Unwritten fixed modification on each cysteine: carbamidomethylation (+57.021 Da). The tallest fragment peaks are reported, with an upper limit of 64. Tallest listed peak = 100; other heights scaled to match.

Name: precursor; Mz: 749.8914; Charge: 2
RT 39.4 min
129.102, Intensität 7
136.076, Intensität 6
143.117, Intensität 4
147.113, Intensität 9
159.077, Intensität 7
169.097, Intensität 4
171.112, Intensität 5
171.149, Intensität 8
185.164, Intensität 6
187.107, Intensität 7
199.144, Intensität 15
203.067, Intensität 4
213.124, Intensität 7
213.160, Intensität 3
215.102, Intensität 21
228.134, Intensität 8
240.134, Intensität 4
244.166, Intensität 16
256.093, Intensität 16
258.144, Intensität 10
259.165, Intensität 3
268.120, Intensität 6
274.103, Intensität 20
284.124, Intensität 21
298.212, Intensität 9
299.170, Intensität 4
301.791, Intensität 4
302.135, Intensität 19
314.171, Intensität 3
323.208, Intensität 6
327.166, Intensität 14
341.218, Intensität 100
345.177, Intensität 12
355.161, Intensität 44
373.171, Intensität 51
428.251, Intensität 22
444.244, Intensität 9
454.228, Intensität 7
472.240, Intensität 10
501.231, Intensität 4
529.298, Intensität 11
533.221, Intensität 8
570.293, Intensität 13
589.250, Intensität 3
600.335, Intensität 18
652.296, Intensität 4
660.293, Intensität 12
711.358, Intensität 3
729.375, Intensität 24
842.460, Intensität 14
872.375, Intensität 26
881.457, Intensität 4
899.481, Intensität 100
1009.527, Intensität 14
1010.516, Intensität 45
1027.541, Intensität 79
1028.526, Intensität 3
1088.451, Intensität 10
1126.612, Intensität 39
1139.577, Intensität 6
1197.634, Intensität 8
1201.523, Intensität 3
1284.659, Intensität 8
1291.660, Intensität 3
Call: VDSAVQGLEATSPPK
Probability: 0.99
Modified residues: none
Error: +0.5 ppm
Explained intensity: 80%
Backbone bonds with an ion: 13 of 14
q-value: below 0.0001
Protein: Uncharacterized protein (SMACR_00711, A0A8S8ZSX0)
Location: 9-23
Measured neutral mass: 1497.768 Da
Order not fixed by the main ion series: V1-D2
Fragment assignments:
* 129.10 = y1-H2O+
* 143.12 = internal AV-CO
* 147.11 = y1+
* 159.08 = internal SA
* 171.11 = internal AV
* 187.11 = a2+
* 203.07 = internal DS
* 215.10 = b2+
* 228.13 = internal VQ
* 240.13 = internal SAV-H2O
* 244.17 = y2+
* 256.09 = internal DSA-H2O
* 258.14 = internal SAV
* 274.10 = internal DSA
* 284.12 = b3-H2O+
* 299.17 = internal AVQ
* 302.14 = b3+
* 314.17 = internal LEA
* 323.21 = y3-H2O+
* 341.22 = y3+
* 345.18 = a4+
* 355.16 = b4-H2O+
* 373.17 = b4+
* 428.25 = y4+
* 444.24 = a5+
* 454.23 = b5-H2O+
* 472.24 = b5+
* 529.30 = y5+
* 600.34 = y6+
* 729.38 = y7+
* 842.46 = y8+
* 899.48 = y9+
* 1009.53 = y10-H2O+
* 1010.52 = y10-NH3+
* 1027.54 = y10+
* 1126.61 = y11+

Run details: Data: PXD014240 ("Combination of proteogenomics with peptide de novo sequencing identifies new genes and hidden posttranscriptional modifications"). Sampled organism(s): Sordaria macrospora. The sample: strain: R19027 (wild type); genotype: wild type; genome: PRJNA391581; material: mycelium; time: 7 days; medium: BMM liquid medium; method: trypsin digestion, pH 8. The proteins had been digested by trypsin.